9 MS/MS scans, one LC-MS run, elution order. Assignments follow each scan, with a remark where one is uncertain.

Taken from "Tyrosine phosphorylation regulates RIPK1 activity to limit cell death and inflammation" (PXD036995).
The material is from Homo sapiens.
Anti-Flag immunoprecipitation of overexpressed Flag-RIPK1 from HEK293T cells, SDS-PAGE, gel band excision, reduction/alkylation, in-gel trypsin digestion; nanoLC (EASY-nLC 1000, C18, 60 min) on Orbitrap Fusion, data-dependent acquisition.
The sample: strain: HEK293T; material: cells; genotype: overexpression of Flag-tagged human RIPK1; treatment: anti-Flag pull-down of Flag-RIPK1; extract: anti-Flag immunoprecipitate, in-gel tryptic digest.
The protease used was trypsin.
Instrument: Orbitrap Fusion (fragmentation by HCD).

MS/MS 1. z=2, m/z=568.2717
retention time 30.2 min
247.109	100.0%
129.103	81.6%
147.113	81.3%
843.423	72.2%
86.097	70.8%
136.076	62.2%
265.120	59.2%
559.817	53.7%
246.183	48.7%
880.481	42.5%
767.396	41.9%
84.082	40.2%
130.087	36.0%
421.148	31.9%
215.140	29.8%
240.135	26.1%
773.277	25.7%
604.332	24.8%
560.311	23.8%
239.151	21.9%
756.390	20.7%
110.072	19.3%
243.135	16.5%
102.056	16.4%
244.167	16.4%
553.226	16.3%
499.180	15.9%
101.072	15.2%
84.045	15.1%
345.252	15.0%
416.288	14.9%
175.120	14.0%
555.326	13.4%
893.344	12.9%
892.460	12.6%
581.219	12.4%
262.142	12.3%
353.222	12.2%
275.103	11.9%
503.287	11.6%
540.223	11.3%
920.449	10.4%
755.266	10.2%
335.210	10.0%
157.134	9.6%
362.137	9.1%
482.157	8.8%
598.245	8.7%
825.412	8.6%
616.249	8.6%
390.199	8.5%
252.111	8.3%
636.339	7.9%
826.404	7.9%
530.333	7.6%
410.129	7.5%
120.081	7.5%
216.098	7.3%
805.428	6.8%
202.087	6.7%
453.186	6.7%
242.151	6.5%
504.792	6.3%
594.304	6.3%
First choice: EYSN(-nh3)ENAVVK, probability 0.70 or EYSNEN(-nh3)AVVK, probability 0.05
The doubt is over which residue is modified.
Fragment matches (top candidate): 147.113 is y1 +K; 246.183 is y2 +V; 345.252 is y3 +V; 416.288 is y4 +A; 530.333 is y5 +N; 756.390 is y7 +N(-nh3)E; 843.423 is y8 +S; 129.103 is y1-H2O; 130.087 is y1-NH3; 825.412 is y8-H2O; 826.404 is y8-NH3; 275.103 is b2-H2O; 362.137 is b3-H2O; 773.277 is b7-H2O; 102.056 is a1; 265.120 is a2; 84.045 is E-H2O immonium; 84.082 is K-NH3 immonium; 136.076 is Y immonium

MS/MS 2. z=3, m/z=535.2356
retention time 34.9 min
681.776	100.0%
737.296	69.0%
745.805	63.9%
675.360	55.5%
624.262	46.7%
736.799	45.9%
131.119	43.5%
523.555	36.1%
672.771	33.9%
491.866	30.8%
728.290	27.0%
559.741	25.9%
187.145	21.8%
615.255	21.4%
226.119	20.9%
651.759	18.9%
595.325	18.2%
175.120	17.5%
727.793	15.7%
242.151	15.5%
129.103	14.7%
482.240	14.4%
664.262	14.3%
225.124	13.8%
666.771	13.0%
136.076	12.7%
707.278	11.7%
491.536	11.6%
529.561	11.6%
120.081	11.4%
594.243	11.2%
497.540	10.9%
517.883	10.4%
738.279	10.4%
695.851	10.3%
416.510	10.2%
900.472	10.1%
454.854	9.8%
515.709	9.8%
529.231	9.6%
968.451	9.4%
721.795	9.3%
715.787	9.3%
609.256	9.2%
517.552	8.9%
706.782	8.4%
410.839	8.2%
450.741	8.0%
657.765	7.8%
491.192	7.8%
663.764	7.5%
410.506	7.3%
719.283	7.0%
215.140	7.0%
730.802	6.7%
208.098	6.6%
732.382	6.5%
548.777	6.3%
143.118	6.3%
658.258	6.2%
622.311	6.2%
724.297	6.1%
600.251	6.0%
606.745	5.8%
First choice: LQDEANYHLYGSR with a calcium ion in place of two protons (+37.947 Da) (unlocalised), probability 0.90
Species: Homo sapiens
Fragment matches: 175.120 is y1 +R; 482.240 is y4 +YGS; 595.325 is y5 +L; 732.382 is y6 +H; 624.262 is y10++; 416.510 is y10+++; 681.776 is y11++ +D; 454.854 is y11+++; 745.805 is y12++ +Q; 497.540 is y12+++; 242.151 is b2 +LQ; 615.255 is y10-H2O++; 672.771 is y11-H2O++; 736.799 is y12-H2O++; 737.296 is y12-NH3++; 225.124 is b2-NH3; 706.782 is b12-NH3++; 529.231 is prec-H2O+++; 529.561 is prec-NH3+++; 136.076 is Y immonium; 707.278 is b12-NH3++ M+1

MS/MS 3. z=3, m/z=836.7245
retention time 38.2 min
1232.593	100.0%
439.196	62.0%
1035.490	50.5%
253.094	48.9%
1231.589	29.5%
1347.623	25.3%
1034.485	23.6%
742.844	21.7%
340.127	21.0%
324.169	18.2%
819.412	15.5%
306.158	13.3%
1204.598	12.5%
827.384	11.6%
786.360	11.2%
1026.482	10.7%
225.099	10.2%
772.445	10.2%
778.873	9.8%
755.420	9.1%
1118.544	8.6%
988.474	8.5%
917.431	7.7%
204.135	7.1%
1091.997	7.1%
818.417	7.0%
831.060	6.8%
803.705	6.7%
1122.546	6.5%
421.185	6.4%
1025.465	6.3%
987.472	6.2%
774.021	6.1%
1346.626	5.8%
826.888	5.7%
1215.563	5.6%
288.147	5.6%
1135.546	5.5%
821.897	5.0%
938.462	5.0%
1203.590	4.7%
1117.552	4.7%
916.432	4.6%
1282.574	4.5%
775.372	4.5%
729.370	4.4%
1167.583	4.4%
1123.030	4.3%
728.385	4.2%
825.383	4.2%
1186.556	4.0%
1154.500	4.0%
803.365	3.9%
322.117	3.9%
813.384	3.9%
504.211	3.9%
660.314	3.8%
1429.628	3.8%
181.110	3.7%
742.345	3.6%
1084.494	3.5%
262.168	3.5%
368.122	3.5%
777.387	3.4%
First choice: VSHDP(ox)FAQQRPYENFQNTEGK, probability 0.25 or VSHDPFAQQRP(ox)YENFQNTEGK, probability 0.10
The doubt is over which residue is modified.
Fragment matches (top candidate): 204.135 is y2 +GK; 1035.490 is y17++; 803.705 is y20+++ +SHD; 324.169 is b3 +VSH; 439.196 is b4 +D; 1084.494 is y18-NH3++; 306.158 is b3-H2O; 421.185 is b4-H2O; 831.060 is prec-NH3+++; 322.117 is internal SHD-H2O; 340.127 is internal SHD; 504.211 is internal PYEN

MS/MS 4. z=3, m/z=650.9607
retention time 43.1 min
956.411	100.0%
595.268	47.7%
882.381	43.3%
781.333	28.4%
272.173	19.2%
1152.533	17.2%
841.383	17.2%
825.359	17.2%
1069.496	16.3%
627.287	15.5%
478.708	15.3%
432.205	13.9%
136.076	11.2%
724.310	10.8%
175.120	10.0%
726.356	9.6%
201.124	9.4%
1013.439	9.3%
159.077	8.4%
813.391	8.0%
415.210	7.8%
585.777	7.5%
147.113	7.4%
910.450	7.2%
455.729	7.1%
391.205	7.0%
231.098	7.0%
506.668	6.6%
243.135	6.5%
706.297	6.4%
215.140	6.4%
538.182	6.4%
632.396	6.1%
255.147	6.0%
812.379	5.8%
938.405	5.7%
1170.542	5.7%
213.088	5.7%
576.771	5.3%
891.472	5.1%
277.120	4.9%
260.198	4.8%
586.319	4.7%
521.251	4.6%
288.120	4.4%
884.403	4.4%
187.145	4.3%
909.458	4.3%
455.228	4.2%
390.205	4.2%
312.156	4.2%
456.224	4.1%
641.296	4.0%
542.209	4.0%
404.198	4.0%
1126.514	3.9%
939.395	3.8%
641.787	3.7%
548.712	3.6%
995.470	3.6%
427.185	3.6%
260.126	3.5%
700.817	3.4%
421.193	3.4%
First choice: SGNRPDVDDITE(cam)YC(cam)PR, probability 0.90
Share of listed intensity explained: 69%
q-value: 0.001
Species: Homo sapiens
Fragment matches: 175.120 is y1 +R; 272.173 is y2 +P; 432.205 is y3 +C(cam); 595.268 is y4 +Y; 781.333 is y5 +E(cam); 882.381 is y6 +T; 995.470 is y7 +I; 415.210 is b4; 627.287 is b6 +PD; 726.356 is b7 +V; 841.383 is b8 +D; 421.193 is b8++; 956.411 is b9 +D; 478.708 is b9++; 1069.496 is b10 +I; 1170.542 is b11 +T; 585.777 is b11++; 255.147 is y2-NH3; 938.405 is b9-H2O; 1152.533 is b11-H2O; 576.771 is b11-H2O++; 813.391 is a8; 187.145 is internal IT-CO; 213.088 is internal PD; 215.140 is internal IT; 260.126 is internal TE(cam)-CO; 288.120 is internal TE(cam); 312.156 is internal PDV; 427.185 is internal PDVD; 542.209 is internal PDVDD; 136.076 is Y immonium

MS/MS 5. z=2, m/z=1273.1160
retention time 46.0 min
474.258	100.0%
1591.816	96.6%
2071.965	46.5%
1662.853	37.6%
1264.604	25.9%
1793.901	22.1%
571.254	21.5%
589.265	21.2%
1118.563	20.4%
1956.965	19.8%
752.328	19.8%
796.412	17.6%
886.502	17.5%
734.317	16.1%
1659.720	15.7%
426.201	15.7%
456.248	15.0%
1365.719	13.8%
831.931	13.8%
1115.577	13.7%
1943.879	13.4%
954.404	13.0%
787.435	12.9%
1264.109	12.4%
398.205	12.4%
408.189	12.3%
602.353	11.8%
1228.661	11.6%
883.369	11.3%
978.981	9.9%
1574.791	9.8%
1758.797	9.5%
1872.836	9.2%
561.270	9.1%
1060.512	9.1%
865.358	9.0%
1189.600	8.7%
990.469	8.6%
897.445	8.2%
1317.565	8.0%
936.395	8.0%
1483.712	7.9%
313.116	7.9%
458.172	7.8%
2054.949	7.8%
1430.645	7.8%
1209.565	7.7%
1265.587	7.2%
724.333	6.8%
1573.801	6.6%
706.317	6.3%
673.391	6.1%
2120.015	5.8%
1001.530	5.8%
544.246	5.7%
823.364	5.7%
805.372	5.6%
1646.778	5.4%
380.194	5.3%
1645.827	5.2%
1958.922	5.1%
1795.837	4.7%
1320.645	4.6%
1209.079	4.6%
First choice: N(-nh3)GGTLYYMAPEHLNDVNAKPTEK, probability 0.65
Fragment matches: 474.258 is y4; 602.353 is y5 +K; 673.391 is y6 +A; 787.435 is y7 +N; 886.502 is y8 +V; 1001.530 is y9 +D; 1115.577 is y10 +N; 1228.661 is y11 +L; 1365.719 is y12 +H; 1591.816 is y14 +PE; 796.412 is y14++; 1662.853 is y15 +A; 831.931 is y15++; 1793.901 is y16 +M; 897.445 is y16++; 1956.965 is y17 +Y; 978.981 is y17++; 2120.015 is y18 +Y; 1060.512 is y18++; 313.116 is b4; 426.201 is b5 +L; 589.265 is b6 +Y; 752.328 is b7 +Y; 883.369 is b8 +M; 954.404 is b9 +A; 1317.565 is b12 +PEH; 1430.645 is b13 +L; 1659.720 is b15 +ND; 1758.797 is b16 +V; 1872.836 is b17 +N; 1943.879 is b18 +A; 2071.965 is b19 +K; 456.248 is y4-H2O; 1573.801 is y14-H2O; 1574.791 is y14-NH3; 1645.827 is y15-NH3; 408.189 is b5-H2O; 571.254 is b6-H2O; 734.317 is b7-H2O; 865.358 is b8-H2O; 936.395 is b9-H2O; 2054.949 is b19-NH3; 398.205 is a5; 561.270 is a6; 724.333 is a7; 1264.109 is prec-H2O++; 1264.604 is prec-NH3++; 380.194 is internal EHL; 706.317 is internal PEHLND

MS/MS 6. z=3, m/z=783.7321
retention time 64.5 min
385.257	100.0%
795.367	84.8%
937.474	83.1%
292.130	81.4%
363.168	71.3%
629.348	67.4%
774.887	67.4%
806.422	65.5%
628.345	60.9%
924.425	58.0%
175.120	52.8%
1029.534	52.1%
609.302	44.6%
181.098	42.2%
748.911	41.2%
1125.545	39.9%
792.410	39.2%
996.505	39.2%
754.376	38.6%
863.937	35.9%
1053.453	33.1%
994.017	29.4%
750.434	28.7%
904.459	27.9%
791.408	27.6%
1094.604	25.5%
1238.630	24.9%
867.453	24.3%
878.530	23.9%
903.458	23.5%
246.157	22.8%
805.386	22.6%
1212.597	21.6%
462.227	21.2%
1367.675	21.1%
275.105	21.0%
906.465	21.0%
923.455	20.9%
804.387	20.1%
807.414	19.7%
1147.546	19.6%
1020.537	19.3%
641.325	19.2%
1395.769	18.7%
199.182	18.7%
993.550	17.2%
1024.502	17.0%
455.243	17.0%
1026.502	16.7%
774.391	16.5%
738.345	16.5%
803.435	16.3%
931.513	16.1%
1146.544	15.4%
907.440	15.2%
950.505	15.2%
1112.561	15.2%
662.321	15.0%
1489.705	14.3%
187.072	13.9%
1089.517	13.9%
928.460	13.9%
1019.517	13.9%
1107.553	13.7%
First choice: YQAIFDN(deam)TTSLTDKHLDPIR, probability 0.99
Share of listed intensity explained: 39%
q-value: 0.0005
Species: Homo sapiens
Fragment matches: 175.120 is y1 +R; 385.257 is y3 +PI; 750.434 is y6 +HLD; 878.530 is y7 +K; 993.550 is y8 +D; 1094.604 is y9 +T; 1395.769 is y12 +TSL; 748.911 is y13++ +T; 806.422 is y14++ +N(deam); 863.937 is y15++ +D; 937.474 is y16++ +F; 994.017 is y17++ +I; 1029.534 is y18++ +A; 292.130 is b2 +YQ; 363.168 is b3 +A; 738.345 is b6 +IFD; 928.460 is y16-H2O++; 1020.537 is y18-H2O++; 275.105 is b2-NH3

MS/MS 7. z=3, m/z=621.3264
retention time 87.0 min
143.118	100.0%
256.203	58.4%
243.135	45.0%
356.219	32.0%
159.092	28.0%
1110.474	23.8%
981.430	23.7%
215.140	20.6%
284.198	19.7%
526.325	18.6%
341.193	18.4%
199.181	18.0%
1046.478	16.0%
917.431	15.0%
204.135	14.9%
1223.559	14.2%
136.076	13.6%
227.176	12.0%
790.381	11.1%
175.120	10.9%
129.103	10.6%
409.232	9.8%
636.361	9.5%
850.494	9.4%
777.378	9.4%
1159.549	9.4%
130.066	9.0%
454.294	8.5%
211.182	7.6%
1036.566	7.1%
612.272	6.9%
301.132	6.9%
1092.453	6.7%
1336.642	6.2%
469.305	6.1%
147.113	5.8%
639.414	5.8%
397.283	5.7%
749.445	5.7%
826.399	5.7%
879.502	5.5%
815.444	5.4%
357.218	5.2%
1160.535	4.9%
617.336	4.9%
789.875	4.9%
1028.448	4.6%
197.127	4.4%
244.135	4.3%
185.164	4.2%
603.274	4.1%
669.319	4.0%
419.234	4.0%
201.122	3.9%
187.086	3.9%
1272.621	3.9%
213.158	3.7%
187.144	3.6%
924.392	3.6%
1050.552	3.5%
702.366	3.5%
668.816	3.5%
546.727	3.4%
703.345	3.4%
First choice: (cam)-IILEIIEGM(ox)C(cam)YLHGK, probability 0.70
Fragment matches: 147.113 is y1 +K; 204.135 is y2 +G; 341.193 is y3 +H; 617.336 is y5 +YL; 777.378 is y6 +C(cam); 981.430 is y8 +GM(ox); 1110.474 is y9 +E; 1223.559 is y10 +I; 1336.642 is y11 +I; 668.816 is y11++; 284.198 is b2 +(cam)-II; 397.283 is b3 +L; 526.325 is b4 +E; 639.414 is b5 +I; 129.103 is y1-H2O; 917.431 is y8-CH4SO; 1046.478 is y9-CH4SO; 1092.453 is y9-H2O; 546.727 is y9-H2O++; 603.274 is y10-H2O++; 143.118 is a1; 256.203 is a2; 199.181 is internal IL-CO; 215.140 is internal LE-CO; 227.176 is internal IL; 243.135 is internal LE; 356.219 is internal ILE; 469.305 is internal ILEI; 136.076 is Y immonium; 669.319 is y11++ M+1

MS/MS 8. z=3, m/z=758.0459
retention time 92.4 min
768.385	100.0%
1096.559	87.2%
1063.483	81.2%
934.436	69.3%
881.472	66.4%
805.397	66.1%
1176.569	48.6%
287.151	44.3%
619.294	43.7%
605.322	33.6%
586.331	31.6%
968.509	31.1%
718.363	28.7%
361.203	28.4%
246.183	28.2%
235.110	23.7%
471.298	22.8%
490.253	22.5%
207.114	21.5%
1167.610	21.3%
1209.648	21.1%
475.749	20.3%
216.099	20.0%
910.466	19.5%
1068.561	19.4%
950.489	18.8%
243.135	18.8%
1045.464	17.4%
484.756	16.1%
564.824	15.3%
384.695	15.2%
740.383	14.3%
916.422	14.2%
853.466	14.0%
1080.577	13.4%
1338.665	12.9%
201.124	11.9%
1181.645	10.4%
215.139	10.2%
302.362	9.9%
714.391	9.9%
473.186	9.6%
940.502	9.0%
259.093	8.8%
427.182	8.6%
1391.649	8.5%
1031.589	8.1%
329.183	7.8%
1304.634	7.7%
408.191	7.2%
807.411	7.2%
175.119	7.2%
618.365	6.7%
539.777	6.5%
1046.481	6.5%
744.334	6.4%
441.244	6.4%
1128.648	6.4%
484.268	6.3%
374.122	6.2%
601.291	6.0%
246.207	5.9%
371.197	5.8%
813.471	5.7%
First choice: (cam)-FRPFYLSQLEESVEEDVK, probability 0.35
Fragment matches: 246.183 is y2 +VK; 490.253 is y4 +ED; 619.294 is y5 +E; 718.363 is y6 +V; 805.397 is y7 +S; 934.436 is y8 +E; 1063.483 is y9 +E; 1176.569 is y10 +L; 1304.634 is y11 +Q; 1391.649 is y12 +S; 361.203 is b2 +(cam)-FR; 605.322 is b4 +PF; 768.385 is b5 +Y; 384.695 is b5++; 881.472 is b6 +L; 441.244 is b6++; 968.509 is b7 +S; 484.756 is b7++; 1096.559 is b8 +Q; 1209.648 is b9 +L; 601.291 is y5-H2O; 916.422 is y8-H2O; 1045.464 is y9-H2O; 950.489 is b7-H2O; 475.749 is b7-H2O++; 539.777 is b8-H2O++; 940.502 is a7; 1068.561 is a8; 1181.645 is a9; 201.124 is internal LS; 215.139 is internal LE-CO; 216.099 is internal SQ; 243.135 is internal LE; 259.093 is internal EE; 329.183 is internal LSQ; 374.122 is internal EED; 408.191 is internal PFY

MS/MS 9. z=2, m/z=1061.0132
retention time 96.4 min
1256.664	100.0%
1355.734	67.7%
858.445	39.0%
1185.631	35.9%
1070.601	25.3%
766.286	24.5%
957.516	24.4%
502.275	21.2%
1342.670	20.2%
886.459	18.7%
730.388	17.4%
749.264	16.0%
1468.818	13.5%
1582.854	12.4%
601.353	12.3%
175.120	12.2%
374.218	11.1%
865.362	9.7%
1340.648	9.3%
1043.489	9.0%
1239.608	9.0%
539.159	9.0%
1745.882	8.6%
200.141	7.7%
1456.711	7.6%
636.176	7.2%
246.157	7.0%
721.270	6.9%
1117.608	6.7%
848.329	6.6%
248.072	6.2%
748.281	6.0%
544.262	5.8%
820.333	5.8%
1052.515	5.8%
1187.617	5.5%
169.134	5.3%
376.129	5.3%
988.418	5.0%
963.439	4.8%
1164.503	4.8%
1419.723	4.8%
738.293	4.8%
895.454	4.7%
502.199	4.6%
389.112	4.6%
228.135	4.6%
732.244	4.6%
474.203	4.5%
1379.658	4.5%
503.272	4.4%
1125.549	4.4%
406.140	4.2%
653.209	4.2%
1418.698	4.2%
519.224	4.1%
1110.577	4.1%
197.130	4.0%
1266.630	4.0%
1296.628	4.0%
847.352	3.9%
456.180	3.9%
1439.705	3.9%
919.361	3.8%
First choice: SC(cam)QM(diox)NLVADLVQEVQQAR, probability 0.90
Share of listed intensity explained: 74%
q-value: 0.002
Species: Homo sapiens
Fragment matches: 175.120 is y1 +R; 246.157 is y2 +A; 374.218 is y3 +Q; 502.275 is y4 +Q; 601.353 is y5 +V; 730.388 is y6 +E; 858.445 is y7 +Q; 957.516 is y8 +V; 1070.601 is y9 +L; 1185.631 is y10 +D; 1256.664 is y11 +A; 1355.734 is y12 +V; 1468.818 is y13 +L; 1582.854 is y14 +N; 1745.882 is y15 +M(diox); 248.072 is b2 +SC(cam); 376.129 is b3 +Q; 539.159 is b4 +M(diox); 653.209 is b5 +N; 766.286 is b6 +L; 865.362 is b7 +V; 1164.503 is b10 +ADL; 636.176 is b5-NH3; 748.281 is b6-H2O; 749.264 is b6-NH3; 847.352 is b7-H2O; 848.329 is b7-NH3; 919.361 is b8-NH3; 738.293 is a6; 200.141 is internal NL-CO; 228.135 is internal NL; 406.140 is internal QM(diox)N; 519.224 is internal QM(diox)NL